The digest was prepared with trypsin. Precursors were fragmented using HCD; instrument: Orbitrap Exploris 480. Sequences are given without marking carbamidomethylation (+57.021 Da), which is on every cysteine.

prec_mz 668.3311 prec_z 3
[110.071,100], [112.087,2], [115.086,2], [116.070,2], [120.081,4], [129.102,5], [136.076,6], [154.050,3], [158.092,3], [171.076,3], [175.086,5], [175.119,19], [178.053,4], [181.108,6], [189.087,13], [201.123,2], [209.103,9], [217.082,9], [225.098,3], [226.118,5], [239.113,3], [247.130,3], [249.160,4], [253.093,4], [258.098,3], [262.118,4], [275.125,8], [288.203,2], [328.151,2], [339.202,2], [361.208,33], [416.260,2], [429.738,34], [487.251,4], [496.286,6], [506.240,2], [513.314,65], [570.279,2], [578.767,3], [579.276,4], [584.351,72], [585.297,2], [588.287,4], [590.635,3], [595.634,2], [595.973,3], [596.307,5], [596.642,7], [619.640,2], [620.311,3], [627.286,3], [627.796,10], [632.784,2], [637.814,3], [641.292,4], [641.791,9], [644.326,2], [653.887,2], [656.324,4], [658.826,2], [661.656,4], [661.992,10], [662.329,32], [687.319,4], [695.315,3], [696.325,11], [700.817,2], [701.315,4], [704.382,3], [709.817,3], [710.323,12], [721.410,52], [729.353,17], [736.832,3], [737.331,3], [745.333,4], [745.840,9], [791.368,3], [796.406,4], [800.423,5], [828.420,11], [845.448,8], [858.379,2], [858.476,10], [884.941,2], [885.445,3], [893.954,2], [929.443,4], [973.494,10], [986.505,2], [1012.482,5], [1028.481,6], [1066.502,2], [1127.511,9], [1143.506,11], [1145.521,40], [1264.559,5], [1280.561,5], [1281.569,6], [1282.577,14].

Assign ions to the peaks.
110.071 Imm-H | 112.087 Imm-R-NH3 | 158.092 y1-NH3 | 175.119 y1 | 181.108 internal-HA-CO | 189.087 a2 | 209.103 internal-HA | 217.082 b2 | 225.098 internal-DH-CO | 226.118 internal-PQ | 247.130 internal-HH-CO | 253.093 internal-DH | 275.125 internal-HH | 288.203 y2 | 339.202 internal-PQL | 361.208 y6²⁺ | 416.260 y3 | 429.738 y7²⁺ | 487.251 y8²⁺ | 496.286 y4-NH3 | 513.314 y4 | 584.351 y5 | 588.287 y9²⁺ | 596.307 y15³⁺ | 596.642 y15³⁺ 13C | 632.784 b11-H2O²⁺ | 641.791 b11²⁺ | 662.329 prec-H2O³⁺ | 701.315 b12-H2O²⁺ | 704.382 y6-NH3 | 710.323 b12²⁺ | 721.410 y6 | 729.353 b7 | 736.832 b13-H2O²⁺ | 737.331 b13-NH3²⁺ | 745.840 b13²⁺ | 800.423 a8 | 828.420 b8 | 858.476 y7 | 885.445 y15-NH3²⁺ | 893.954 y15²⁺ | 973.494 y8 | 1012.482 b9-H2O | 1127.511 b10-H2O | 1145.521 b10 | 1264.559 b11-H2O | 1282.577 b11

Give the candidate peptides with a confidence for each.
SEGGRIEVW[Oxidation]DHHAPQLR
Confidence: fairly high